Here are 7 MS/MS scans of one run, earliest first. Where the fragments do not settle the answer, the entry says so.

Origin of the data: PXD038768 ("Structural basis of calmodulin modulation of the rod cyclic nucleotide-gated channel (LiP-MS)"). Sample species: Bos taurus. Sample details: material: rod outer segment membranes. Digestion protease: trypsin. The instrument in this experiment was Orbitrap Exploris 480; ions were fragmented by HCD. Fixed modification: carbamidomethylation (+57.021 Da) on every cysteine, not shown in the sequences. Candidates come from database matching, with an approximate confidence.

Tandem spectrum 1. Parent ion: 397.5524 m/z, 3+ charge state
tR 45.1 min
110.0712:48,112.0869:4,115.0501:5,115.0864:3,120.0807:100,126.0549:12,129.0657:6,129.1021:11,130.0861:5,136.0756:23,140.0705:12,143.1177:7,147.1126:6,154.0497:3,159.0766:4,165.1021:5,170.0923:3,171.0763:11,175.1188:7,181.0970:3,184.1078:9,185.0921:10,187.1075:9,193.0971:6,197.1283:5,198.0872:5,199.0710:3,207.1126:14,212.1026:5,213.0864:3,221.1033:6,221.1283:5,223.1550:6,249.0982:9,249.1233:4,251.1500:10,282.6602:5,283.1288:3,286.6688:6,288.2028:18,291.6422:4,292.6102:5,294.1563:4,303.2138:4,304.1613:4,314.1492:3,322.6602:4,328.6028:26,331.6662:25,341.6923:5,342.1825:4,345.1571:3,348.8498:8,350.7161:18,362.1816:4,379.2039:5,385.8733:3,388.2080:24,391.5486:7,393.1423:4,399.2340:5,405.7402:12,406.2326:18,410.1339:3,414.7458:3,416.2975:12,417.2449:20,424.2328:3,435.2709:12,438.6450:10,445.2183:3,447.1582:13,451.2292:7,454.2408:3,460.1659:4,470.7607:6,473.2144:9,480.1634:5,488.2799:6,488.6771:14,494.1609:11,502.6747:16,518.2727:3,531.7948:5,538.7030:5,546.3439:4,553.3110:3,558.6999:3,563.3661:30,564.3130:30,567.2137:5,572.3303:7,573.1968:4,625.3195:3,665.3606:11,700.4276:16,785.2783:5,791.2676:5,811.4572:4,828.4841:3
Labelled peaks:
| m/z | ion |
|---|---|
| 147.1126 | y1 +K |
| 303.2138 | y2 +R |
| 416.2975 | y3 +L |
| 563.3661 | y4 +F |
| 700.4276 | y5 +H |
| 350.7161 | y5(2+) |
| 828.4841 | y6 +Q |
| 414.7458 | y6(2+) |
| 488.2799 | y7(2+) +F |
| 531.7948 | y8(2+) +S |
| 129.1021 | y1-H2O |
| 130.0861 | y1-NH3 |
| 546.3439 | y4-NH3 |
| 811.4572 | y6-NH3 |
| 406.2326 | y6-NH3(2+) |
| 198.0872 | b2-H2O |
| 199.0710 | b2-NH3 |
| 345.1571 | b3-H2O |
| 473.2144 | b4-H2O |
| 391.5486 | p-H2O(3+) |
| 110.0712 | imm. H |
| 112.0869 | imm. R-NH3 |
| 120.0807 | imm. F |
Best candidate: QSFQHFLRK
Confidence: 99%
Share of listed intensity explained: 35%; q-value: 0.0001; Order not fixed by the main ion series: none

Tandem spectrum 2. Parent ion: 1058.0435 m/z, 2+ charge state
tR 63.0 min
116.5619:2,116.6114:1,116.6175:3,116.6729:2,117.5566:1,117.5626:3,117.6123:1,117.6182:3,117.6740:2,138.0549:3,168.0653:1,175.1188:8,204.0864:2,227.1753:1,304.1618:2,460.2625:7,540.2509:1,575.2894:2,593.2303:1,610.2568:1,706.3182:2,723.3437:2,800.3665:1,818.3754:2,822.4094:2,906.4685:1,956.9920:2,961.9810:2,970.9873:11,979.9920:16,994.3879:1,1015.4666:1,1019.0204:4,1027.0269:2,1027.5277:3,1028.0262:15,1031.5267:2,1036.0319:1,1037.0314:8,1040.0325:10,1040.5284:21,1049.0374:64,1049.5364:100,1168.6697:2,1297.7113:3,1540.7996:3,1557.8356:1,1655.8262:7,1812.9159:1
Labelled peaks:
| m/z | ion |
|---|---|
| 175.1188 | y1 +R |
| 304.1618 | y2 +E |
| 460.2625 | y3 +R |
| 575.2894 | y4 +D |
| 818.3754 | y7 +GGE |
| 227.1753 | b2 +IL |
| 1168.6697 | b11 |
| 1297.7113 | b12 +E |
| 1540.7996 | b15 +GGE |
| 1655.8262 | b16 +D |
| 906.4685 | b17(2+) +R |
| 970.9873 | b18(2+) +E |
| 800.3665 | y7-H2O |
| 961.9810 | b18-H2O(2+) |
| 1049.0374 | p-H2O(2+) |
| 1049.5364 | p-NH3(2+) |
Best candidate: ILISLATGNREEGGEDRER
Confidence: 90%
Share of listed intensity explained: 64%; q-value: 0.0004; Order not fixed by the main ion series: I3-E11, G13-E15

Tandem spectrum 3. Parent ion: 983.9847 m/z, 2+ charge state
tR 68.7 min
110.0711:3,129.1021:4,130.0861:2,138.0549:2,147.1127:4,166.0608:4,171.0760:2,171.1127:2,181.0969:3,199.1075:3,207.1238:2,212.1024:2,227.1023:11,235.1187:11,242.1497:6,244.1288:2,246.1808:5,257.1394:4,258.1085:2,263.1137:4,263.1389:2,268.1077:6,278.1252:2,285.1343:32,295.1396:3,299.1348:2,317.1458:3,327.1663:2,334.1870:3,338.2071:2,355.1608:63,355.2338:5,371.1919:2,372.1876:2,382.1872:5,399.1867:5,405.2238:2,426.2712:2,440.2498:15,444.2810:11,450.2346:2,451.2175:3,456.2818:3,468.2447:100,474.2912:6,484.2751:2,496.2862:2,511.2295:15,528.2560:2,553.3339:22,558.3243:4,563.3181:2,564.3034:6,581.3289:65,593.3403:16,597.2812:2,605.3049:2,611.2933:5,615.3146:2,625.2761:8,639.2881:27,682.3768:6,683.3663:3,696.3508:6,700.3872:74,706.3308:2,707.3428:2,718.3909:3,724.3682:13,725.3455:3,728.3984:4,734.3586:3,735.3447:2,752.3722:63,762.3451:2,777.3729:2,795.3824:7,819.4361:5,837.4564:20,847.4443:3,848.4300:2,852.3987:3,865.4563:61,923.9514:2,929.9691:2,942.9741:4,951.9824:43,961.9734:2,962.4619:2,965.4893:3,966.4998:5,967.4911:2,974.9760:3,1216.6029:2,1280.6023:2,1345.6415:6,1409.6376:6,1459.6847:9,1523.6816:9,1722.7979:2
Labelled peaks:
| m/z | ion |
|---|---|
| 147.1127 | y1 +K |
| 246.1808 | y2 +V |
| 444.2810 | y4 +PT |
| 558.3243 | y5 +N |
| 317.1458 | b3 +STQ |
| 1280.6023 | b11 |
| 1409.6376 | b12 +E |
| 1523.6816 | b13 +N |
| 762.3451 | b13(2+) |
| 129.1021 | y1-H2O |
| 130.0861 | y1-NH3 |
| 426.2712 | y4-H2O |
| 171.0760 | b2-H2O |
| 299.1348 | b3-H2O |
| 1216.6029 | b11-CH4SO |
| 1345.6415 | b12-CH4SO |
| 1459.6847 | b13-CH4SO |
| 951.9824 | p-CH4SO(2+) |
| 974.9760 | p-H2O(2+) |
Best candidate: STQM[Oxidation]SMIRDTLENPTVK
Confidence: 50%
Lower-ranked matches: STQMSM[Oxidation]IRDTLENPTVK [35%]

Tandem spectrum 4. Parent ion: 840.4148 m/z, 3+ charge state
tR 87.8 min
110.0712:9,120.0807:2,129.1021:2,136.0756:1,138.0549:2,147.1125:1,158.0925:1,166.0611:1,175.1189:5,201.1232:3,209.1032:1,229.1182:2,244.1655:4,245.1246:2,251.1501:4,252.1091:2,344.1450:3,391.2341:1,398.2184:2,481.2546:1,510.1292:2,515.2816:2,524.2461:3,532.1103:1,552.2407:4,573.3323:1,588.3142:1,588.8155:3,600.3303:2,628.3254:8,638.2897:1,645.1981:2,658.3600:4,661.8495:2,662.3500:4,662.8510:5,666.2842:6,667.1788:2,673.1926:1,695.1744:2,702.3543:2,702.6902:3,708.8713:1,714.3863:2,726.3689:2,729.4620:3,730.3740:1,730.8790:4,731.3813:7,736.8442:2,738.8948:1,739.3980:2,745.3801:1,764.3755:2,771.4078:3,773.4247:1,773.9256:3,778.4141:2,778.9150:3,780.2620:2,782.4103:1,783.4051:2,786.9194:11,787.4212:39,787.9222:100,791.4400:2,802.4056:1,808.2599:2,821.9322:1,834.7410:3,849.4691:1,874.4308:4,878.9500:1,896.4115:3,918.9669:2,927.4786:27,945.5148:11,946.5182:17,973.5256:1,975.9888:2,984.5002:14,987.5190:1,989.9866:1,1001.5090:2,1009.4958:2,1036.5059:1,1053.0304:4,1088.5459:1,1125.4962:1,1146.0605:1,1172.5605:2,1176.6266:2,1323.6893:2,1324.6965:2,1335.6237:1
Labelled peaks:
| m/z | ion |
|---|---|
| 175.1189 | y1 +R |
| 729.4620 | y7 |
| 973.5256 | y9 +ED |
| 658.3600 | y11(2+) +WR |
| 771.4078 | y13(2+) +PE |
| 821.9322 | y14(2+) +T |
| 878.9500 | y15(2+) +N |
| 927.4786 | y16(2+) +P |
| 984.5002 | y17(2+) +N |
| 1053.0304 | y18(2+) +H |
| 1088.5459 | y19(2+) +A |
| 1146.0605 | y20(2+) +D |
| 764.3755 | y20(3+) |
| 229.1182 | b2 +DL |
| 344.1450 | b3 +D |
| 552.2407 | b5 +AH |
| 666.2842 | b6 +N |
| 158.0925 | y1-NH3 |
| 245.1246 | y2-NH3 |
| 918.9669 | y16-NH3(2+) |
| 975.9888 | y17-NH3(2+) |
| 201.1232 | a2 |
| 524.2461 | a5 |
| 638.2897 | a6 |
| 834.7410 | p-NH3(3+) |
| 110.0712 | imm. H |
Best candidate: DLDAHNPNTPEWREDVGLVVSR
Confidence: 99%
Share of listed intensity explained: 25%; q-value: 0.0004; Order not fixed by the main ion series: D1-L2, P10-E11, W12-R13, E14-D15, V16-S21

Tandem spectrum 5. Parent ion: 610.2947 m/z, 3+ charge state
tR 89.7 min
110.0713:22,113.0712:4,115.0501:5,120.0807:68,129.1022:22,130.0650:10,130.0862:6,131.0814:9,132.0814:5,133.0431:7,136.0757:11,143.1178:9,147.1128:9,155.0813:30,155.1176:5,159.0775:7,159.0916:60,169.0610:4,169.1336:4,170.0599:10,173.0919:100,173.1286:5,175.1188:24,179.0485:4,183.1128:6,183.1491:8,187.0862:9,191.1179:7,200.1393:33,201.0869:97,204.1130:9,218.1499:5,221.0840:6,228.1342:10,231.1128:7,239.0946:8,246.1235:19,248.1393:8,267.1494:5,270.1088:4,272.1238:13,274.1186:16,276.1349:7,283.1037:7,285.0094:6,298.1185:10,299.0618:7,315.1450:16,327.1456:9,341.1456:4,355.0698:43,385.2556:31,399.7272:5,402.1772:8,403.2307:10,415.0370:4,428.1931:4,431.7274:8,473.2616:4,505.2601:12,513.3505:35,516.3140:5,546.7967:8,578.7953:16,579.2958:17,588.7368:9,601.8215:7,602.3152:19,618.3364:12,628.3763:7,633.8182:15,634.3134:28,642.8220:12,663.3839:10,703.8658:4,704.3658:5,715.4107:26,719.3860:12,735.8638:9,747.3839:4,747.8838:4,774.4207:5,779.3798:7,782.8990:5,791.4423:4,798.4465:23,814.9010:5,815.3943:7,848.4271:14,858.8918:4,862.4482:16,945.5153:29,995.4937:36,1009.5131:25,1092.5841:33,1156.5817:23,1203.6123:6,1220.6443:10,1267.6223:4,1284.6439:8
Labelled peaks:
| m/z | ion |
|---|---|
| 175.1188 | y1 +R |
| 385.2556 | y3 +PL |
| 513.3505 | y4 +K |
| 628.3763 | y5 +D |
| 715.4107 | y6 +S |
| 862.4482 | y7 +M[Oxidation] |
| 431.7274 | y7(2+) |
| 1009.5131 | y8 +F |
| 505.2601 | y8(2+) |
| 1156.5817 | y9 +F |
| 578.7953 | y9(2+) |
| 1284.6439 | y10 +Q |
| 642.8220 | y10(2+) |
| 735.8638 | y11(2+) +W |
| 779.3798 | y12(2+) +S |
| 814.9010 | y13(2+) +A |
| 201.0869 | b2 +AE |
| 272.1238 | b3 +A |
| 798.4465 | y7-CH4SO |
| 399.7272 | y7-CH4SO(2+) |
| 945.5153 | y8-CH4SO |
| 473.2616 | y8-CH4SO(2+) |
| 1092.5841 | y9-CH4SO |
| 546.7967 | y9-CH4SO(2+) |
| 1220.6443 | y10-CH4SO |
| 1267.6223 | y10-NH3 |
| 633.8182 | y10-H2O(2+) |
| 634.3134 | y10-NH3(2+) |
| 703.8658 | y11-CH4SO(2+) |
| 747.3839 | y12-CH4SO(2+) |
| 782.8990 | y13-CH4SO(2+) |
| 341.1456 | b4-H2O |
| 173.0919 | a2 |
| 131.0814 | int. AS-CO |
| 159.0775 | int. AS |
| 246.1235 | int. SW-CO |
| 248.1393 | int. QF-CO |
| 274.1186 | int. SW |
| 276.1349 | int. QF |
| 315.1450 | int. WQ |
| 402.1772 | int. SWQ |
| 120.0807 | imm. F |
| 159.0916 | imm. W |
| 579.2958 | y9(2+) M+1 |
| 704.3658 | y11-CH4SO(2+) M+1 |
| 747.8838 | y12-CH4SO(2+) M+1 |
Best candidate: AEASWQFFM[Oxidation]SDKPLR
Confidence: 99%
Share of listed intensity explained: 62%; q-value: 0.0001; Order not fixed by the main ion series: A1-E2, P13-L14

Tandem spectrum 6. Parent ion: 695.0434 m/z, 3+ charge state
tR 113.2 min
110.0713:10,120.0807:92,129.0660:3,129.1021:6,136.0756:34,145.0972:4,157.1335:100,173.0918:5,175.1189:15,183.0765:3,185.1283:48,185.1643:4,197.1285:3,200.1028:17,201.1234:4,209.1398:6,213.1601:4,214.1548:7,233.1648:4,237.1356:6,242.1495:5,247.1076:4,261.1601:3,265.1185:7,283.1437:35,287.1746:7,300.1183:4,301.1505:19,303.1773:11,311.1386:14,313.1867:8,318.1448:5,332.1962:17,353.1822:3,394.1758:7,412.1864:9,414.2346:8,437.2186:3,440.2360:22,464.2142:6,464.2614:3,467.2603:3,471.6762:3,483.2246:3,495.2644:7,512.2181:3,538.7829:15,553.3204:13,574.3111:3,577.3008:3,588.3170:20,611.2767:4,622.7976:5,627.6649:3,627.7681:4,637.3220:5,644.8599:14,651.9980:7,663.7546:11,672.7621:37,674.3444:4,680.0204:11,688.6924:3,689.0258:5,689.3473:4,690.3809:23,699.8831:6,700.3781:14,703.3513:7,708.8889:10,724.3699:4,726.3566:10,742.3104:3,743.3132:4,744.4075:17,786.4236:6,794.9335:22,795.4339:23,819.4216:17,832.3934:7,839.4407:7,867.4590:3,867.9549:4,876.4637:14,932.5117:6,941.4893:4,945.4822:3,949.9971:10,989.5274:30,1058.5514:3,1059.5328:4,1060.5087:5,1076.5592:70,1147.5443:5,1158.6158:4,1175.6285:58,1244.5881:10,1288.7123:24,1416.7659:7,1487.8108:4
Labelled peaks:
| m/z | ion |
|---|---|
| 175.1189 | y1 +R |
| 303.1773 | y2 +Q |
| 440.2360 | y3 +H |
| 553.3204 | y4 +L |
| 690.3809 | y5 +H |
| 819.4216 | y6 +E |
| 932.5117 | y7 +L |
| 989.5274 | y8 +G |
| 1076.5592 | y9 +S |
| 538.7829 | y9(2+) |
| 1175.6285 | y10 +V |
| 588.3170 | y10(2+) |
| 1288.7123 | y11 +I |
| 644.8599 | y11(2+) |
| 1416.7659 | y12 +Q |
| 708.8889 | y12(2+) |
| 1487.8108 | y13 +A |
| 744.4075 | y13(2+) |
| 794.9335 | y14(2+) +T |
| 876.4637 | y15(2+) +Y |
| 949.9971 | y16(2+) +F |
| 185.1283 | b2 +AI |
| 332.1962 | b3 +F |
| 495.2644 | b4 +Y |
| 1058.5514 | y9-H2O |
| 1059.5328 | y9-NH3 |
| 699.8831 | y12-H2O(2+) |
| 700.3781 | y12-NH3(2+) |
| 786.4236 | y14-NH3(2+) |
| 867.4590 | y15-H2O(2+) |
| 867.9549 | y15-NH3(2+) |
| 941.4893 | y16-NH3(2+) |
| 157.1335 | a2 |
| 145.0972 | int. TA-CO |
| 173.0918 | int. TA |
| 185.1643 | int. IV-CO |
| 200.1028 | int. AQ |
| 213.1601 | int. IV |
| 214.1548 | int. QI-CO |
| 233.1648 | int. IF-CO |
| 242.1495 | int. QI |
| 247.1076 | int. YT-H2O |
| 261.1601 | int. IF |
| 265.1185 | int. YT |
| 283.1437 | int. FY-CO |
| 301.1505 | int. TAQ |
| 311.1386 | int. FY |
| 313.1867 | int. AQI |
| 394.1758 | int. FYT-H2O |
| 412.1864 | int. FYT |
| 414.2346 | int. TAQI |
| 464.2142 | int. YTAQ |
| 483.2246 | int. FYTA |
| 110.0713 | imm. H |
| 120.0807 | imm. F |
| 136.0756 | imm. Y |
| 795.4339 | y14(2+) M+1 |
Best candidate: AIFYTAQIVSGLEHLHQR
Confidence: 99%
Share of listed intensity explained: 80%; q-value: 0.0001; Order not fixed by the main ion series: A1-I2

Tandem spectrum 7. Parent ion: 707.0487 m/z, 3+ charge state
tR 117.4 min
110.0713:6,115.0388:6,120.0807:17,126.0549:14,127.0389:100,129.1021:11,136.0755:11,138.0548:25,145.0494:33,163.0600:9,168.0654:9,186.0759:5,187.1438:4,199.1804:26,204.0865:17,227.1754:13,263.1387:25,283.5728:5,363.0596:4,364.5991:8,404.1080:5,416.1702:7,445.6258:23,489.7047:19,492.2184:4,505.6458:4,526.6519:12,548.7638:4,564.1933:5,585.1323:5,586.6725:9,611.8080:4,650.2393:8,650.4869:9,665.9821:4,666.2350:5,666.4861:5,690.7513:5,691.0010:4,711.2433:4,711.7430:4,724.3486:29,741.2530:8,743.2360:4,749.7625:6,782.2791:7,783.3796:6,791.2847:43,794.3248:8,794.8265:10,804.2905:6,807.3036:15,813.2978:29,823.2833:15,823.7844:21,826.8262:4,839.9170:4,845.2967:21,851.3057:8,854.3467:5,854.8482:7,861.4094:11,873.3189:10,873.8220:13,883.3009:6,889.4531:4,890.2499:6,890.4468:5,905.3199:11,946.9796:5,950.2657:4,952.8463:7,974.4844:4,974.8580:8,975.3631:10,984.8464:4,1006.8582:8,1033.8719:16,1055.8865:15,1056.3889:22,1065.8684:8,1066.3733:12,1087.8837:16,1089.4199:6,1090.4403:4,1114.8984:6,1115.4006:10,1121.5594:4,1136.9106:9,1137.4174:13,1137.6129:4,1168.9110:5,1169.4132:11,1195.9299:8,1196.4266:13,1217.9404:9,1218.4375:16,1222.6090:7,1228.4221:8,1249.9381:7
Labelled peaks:
| m/z | ion |
|---|---|
| 724.3486 | y7 |
| 861.4094 | y8 +H |
| 974.4844 | y9 +L |
| 1121.5594 | y10 +F |
| 1222.6090 | y11 +T |
| 611.8080 | y11(2+) |
| 783.3796 | y14(2+) +DDI |
| 839.9170 | y15(2+) +L |
| 890.4468 | y16(2+) +T |
| 946.9796 | y17(2+) +L |
| 227.1754 | b2 +II |
| 199.1804 | a2 |
| 110.0713 | imm. H |
| 120.0807 | imm. F |
Best candidate: IILTLDDITFLHPHGGNSR
Confidence: 90%
Share of listed intensity explained: 13%; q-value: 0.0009; Order not fixed by the main ion series: D6-I8, P13-R19